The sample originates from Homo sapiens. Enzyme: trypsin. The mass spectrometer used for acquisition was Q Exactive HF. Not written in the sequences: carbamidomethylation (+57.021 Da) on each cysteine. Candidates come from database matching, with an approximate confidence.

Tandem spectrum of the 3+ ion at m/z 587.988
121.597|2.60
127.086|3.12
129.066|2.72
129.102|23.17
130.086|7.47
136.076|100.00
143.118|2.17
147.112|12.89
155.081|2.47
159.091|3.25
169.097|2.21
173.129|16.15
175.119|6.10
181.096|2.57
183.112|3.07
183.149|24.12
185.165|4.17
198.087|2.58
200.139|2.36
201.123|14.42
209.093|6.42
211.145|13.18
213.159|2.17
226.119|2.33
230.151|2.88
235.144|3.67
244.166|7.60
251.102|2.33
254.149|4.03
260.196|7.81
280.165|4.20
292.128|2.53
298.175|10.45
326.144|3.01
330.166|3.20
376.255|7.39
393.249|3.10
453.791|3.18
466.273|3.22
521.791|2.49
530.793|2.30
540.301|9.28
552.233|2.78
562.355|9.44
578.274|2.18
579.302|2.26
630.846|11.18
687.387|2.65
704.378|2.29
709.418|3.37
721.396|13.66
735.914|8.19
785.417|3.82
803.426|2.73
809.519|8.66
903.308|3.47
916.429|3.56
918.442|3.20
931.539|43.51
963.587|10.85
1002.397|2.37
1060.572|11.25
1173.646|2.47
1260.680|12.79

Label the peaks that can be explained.
129.066: b2, 129.102: y1-H2O, 130.086: y1-NH3, 136.076: immonium Y, 147.112: y1, 173.129: int(LS-CO), 183.112: int(LS-H2O), 183.149: int(PL-CO), 201.123: int(LS), 211.145: int(PL), 280.165: int(PLS-H2O), 292.128: b3, 298.175: int(PLS), 330.166: int(SIE), 466.273: y8++, 521.791: y9-H2O++, 530.793: y9++, 540.301: int(PLSIE), 630.846: y11++, 687.387: y12++, 704.378: y6-NH3, 721.396: y6, 735.914: y13++, 931.539: y8, 1060.572: y9, 1173.646: y10, 1260.680: y11

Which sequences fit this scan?
GAYPLSIEPIGVRFN[Deamidated]K - strong

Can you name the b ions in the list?
b2 and b3.